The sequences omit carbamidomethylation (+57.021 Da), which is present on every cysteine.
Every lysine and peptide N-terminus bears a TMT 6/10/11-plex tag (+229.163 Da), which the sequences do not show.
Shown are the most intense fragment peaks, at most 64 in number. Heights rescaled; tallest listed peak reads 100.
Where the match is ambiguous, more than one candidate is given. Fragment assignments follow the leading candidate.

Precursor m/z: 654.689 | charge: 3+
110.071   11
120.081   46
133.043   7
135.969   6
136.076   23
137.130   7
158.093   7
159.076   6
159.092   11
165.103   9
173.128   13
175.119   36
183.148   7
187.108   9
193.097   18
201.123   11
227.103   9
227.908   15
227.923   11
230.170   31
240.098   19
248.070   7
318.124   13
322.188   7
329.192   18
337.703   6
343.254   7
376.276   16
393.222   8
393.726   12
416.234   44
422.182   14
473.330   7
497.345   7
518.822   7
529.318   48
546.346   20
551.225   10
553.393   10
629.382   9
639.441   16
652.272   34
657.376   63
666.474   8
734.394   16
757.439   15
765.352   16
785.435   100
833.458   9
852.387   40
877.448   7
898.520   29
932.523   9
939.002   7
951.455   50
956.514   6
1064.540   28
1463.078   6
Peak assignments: 133.04 C(cam) immonium; 158.09 y_1-NH3; 173.13 int SL-CO; 175.12 y_1; 187.11 int VS; 201.12 int SL; 230.17 tag ion; 248.07 int SC; 318.12 y_2-NH3; 416.23 b_2; 422.18 y_3; 529.32 b_3; 551.23 y_4; 629.38 a_4; 652.27 y_5; 657.38 b_4; 757.44 a_5; 765.35 y_6; 785.44 b_5; 852.39 y_7; 898.52 b_6; 951.46 y_8; 1064.54 y_9
Match: ADLQQIIVSLTESCR - very high, 99%
Intensity explained: 61% | Organism: Homo sapiens

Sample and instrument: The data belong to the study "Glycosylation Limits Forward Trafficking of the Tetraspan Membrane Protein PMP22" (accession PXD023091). The sample analysed here came from Homo sapiens. Protein digestion was performed with trypsin. Fragmentation: HCD.